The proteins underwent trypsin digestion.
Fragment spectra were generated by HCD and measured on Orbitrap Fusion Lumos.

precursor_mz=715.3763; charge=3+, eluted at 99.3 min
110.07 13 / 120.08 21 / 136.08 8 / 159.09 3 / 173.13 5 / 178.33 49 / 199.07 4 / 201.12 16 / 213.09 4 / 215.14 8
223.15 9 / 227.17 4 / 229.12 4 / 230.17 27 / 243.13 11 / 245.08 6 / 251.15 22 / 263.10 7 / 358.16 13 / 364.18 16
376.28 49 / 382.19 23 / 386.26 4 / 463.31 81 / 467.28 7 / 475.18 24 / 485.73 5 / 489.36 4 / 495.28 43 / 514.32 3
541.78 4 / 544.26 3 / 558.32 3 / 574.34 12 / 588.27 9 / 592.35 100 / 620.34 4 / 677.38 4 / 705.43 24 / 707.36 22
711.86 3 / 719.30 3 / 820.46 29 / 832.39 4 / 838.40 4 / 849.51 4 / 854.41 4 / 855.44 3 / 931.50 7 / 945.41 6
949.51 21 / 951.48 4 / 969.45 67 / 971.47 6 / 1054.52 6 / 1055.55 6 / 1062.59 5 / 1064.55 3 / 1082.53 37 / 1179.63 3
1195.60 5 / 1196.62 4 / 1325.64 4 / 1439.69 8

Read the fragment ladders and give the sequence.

The neutral mass is 2143.107 Da for the 3+ precursor at m/z 715.3763.

y ladder, starting at 19.018 for water plus a proton, read from the C-terminus:
y1 376.28: +357.26 = K(+229.16)
y2 463.31: +87.03 = S
y3 592.35: +129.04 = E
y4 705.43: +113.08 = L/I
y5 820.46: +115.03 = D
y6 949.51: +129.05 = E
y7 1062.59: +113.08 = L/I
Remainder from the last y ion to MH+: 1081.52 = residues not identified by this step

b ions read from the N-terminal end; the starting point is a proton (1.007):
b2 251.15: +250.14 = perhaps H + L/I (order unknown)
b3 382.19: +131.04 = M
b4 495.28: +113.09 = L/I
b6 707.36: +212.08 = perhaps D + P (order unknown)
b8 969.45: +262.09 = perhaps D + F, or M + M (order unknown)
b9 1082.53: +113.08 = L/I
b(n) 1439.69: +357.16 = residues not identified by this step

Together the steps give [gap 250.14]ML[gap 212.08][gap 262.09]LLEDLESK(+229.16), with each open stretch written as its mass. Any L could be I.

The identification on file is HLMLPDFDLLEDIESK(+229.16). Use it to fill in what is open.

Gap 250.14 -> HL (250.143)
Gap 212.08 -> PD (212.080)
Gap 262.09 -> FD (262.095)
The peptide's calculated mass is 2143.107 Da.

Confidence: 0.99
Interpreted peaks: 592.35 y3; 463.31 y2; 969.45 b8; 376.28 y1; 495.28 b4; 1082.53 b9; 820.46 y5; 230.17 cleaved tag; 475.18 int. PDFD; 705.43 y4; 382.19 b3; 251.15 b2; 707.36 b6; 120.08 F immonium; 949.51 y6; 201.12 int. DL-CO; 364.18 b3-H2O; 110.07 H immonium; 358.16 int. LED; 574.34 y3-H2O; 243.13 int. LE; 223.15 a2; 588.27 int. PDFDL; 1439.69 b12; 215.14 int. LE-CO; 931.50 y6-H2O; 263.10 int. DF; 245.08 int. ED; 1062.59 y7; 227.17 int. LL; 229.12 int. DL; 541.78 b9 2+; 213.09 int. PD